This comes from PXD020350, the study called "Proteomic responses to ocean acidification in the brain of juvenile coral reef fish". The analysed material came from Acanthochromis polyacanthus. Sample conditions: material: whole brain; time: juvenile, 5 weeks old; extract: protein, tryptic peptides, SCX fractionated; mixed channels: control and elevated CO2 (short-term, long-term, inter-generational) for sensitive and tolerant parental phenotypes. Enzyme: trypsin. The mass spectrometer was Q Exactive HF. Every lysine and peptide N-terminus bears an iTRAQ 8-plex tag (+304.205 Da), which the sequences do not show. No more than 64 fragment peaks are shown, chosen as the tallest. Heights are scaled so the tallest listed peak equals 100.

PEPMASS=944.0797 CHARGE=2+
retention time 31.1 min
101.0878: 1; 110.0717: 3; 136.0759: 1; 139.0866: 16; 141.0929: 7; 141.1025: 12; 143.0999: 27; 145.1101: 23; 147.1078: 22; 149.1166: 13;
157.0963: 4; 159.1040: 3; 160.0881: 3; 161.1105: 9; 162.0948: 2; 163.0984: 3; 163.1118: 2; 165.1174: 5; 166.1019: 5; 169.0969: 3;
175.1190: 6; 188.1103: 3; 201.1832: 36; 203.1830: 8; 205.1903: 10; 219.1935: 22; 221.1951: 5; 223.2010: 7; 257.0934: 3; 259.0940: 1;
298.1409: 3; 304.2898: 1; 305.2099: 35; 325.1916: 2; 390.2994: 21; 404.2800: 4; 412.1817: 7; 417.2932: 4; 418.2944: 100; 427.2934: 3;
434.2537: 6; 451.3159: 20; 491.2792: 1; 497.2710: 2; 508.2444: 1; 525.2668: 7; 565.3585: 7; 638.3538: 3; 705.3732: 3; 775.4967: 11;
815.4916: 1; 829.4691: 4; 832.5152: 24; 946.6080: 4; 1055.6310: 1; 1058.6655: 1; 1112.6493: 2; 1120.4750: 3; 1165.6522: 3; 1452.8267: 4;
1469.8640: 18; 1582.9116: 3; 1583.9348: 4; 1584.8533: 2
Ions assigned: 451.3159 [y1 +K] | 565.3585 [y2 +N] | 775.4967 [y4 +PL] | 832.5152 [y5 +G] | 1469.8640 [y11] | 418.2944 [b1 +I] | 829.4691 [b5] | 1055.6310 [b7 +IL] | 1112.6493 [b8 +G] | 815.4916 [y5-NH3] | 1452.8267 [y11-NH3] | 390.2994 [a1] | 298.1409 [PAE internal] | 412.1817 [PAEN internal] | 525.2668 [PAENI internal] | 305.2099 [whole tag]
Best hit: IPAENILGPLNK
Probability: 99%
Other possibilities: none in contention
Molecular formula: C72[13C]14H147N21[15N]2O23
Mass error: -0.1 ppm
Backbone bonds with an ion: 6 of 11
Protein: Isovaleryl-CoA dehydrogenase, mitochondrial (A0A3Q1G4K4)
Protein's organism: Acanthochromis polyacanthus
Neutral mass: 1886.145 Da